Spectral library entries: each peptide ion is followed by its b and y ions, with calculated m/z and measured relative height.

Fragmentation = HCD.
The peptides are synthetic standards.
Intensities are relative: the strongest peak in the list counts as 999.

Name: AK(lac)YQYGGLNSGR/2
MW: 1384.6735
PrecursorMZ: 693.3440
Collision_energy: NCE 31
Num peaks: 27
175.12 108 y1
232.14 57 y2
272.16 999 b2
319.17 68 y3
330.67 1 y7(2+)
392.19 38 b6(2+)
412.21 21 y8(2+)
433.22 92 y4
435.22 208 b3
476.24 8 y9(2+)
477.24 12 b8(2+)
534.26 18 b9(2+)
546.30 47 y5
557.77 6 y10(2+)
563.28 34 b4
603.32 94 y6
606.29 1 b11(2+)
657.83 12 y11(2+)
660.34 530 y7
726.35 25 b5
823.41 575 y8
840.39 1 b7
951.46 370 y9
953.47 38 b8
1067.52 2 b9
1114.53 639 y10
1314.64 3 y11

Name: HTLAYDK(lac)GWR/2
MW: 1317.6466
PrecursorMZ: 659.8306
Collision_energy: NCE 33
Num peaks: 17
175.12 178 y1
239.11 680 b2
352.20 52 b3
361.20 22 y2
418.22 45 y3
423.24 53 b4
448.72 11 y6(2+)
586.30 21 b5
618.34 523 y4
701.33 47 b6
733.36 129 y5
896.43 271 y6
901.44 13 b7
958.46 26 b8
967.46 582 y7
1080.55 999 y8
1181.59 759 y9

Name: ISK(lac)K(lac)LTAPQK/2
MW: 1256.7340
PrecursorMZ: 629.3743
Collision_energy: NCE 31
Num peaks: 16
147.11 400 y1
201.12 288 b2
275.17 94 y2
372.22 999 y3
401.24 209 b3
443.26 430 y4
529.32 235 y8(2+)
544.31 604 y5
572.83 140 y9(2+)
601.36 88 b4
657.39 522 y6
714.44 32 b5
857.51 558 y7
886.52 17 b7
1057.63 148 y8
1144.66 223 y9

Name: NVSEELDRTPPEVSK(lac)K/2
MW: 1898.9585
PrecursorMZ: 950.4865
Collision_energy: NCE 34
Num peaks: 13
147.11 471 y1
214.12 472 b2
347.23 999 y2
434.26 864 y3
533.33 329 y4
843.93 352 y14(2+)
856.48 733 y7
943.45 467 b8
1044.50 567 b9
1367.64 792 b12
1466.71 493 b13
1470.78 282 y12
1553.74 322 b14

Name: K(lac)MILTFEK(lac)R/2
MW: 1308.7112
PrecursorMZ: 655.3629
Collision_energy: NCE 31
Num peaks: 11
175.12 555 y1
332.16 861 b2
375.24 263 y2
445.25 591 b3
555.30 35 y8(2+)
651.35 265 y4
752.39 849 y5
865.48 993 y6
935.49 22 b7
978.56 999 y7
1109.60 288 y8

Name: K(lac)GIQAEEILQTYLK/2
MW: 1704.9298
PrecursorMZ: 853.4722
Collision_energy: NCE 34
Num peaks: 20
147.11 161 y1
258.14 762 b2
260.20 144 y2
371.23 999 b3
423.26 153 y3
499.29 128 b4
524.31 255 y4
570.32 66 b5
652.37 191 y5
765.45 251 y6
828.41 48 b7
878.53 129 y7
941.49 81 b8
1007.58 182 y8
1054.58 25 b9
1136.62 310 y9
1207.66 522 y10
1335.72 314 y11
1448.80 60 y12
1505.82 109 y13

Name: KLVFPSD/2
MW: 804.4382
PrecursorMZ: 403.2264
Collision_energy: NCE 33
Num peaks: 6
134.04 551 y1
221.08 243 y2
242.19 99 b2
318.13 463 y3
341.25 261 b3
488.32 999 b4

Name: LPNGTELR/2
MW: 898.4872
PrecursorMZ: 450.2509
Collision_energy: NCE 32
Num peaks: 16
175.12 78 y1
211.14 66 b2
288.16 4 y5(2+)
288.20 142 y2
325.19 14 b3
345.18 4 y6(2+)
382.21 26 b4
393.71 999 y7(2+)
417.25 28 y3
483.26 4 b5
518.29 50 y4
575.31 222 y5
612.30 11 b6
689.36 513 y6
725.38 3 b7
786.41 192 y7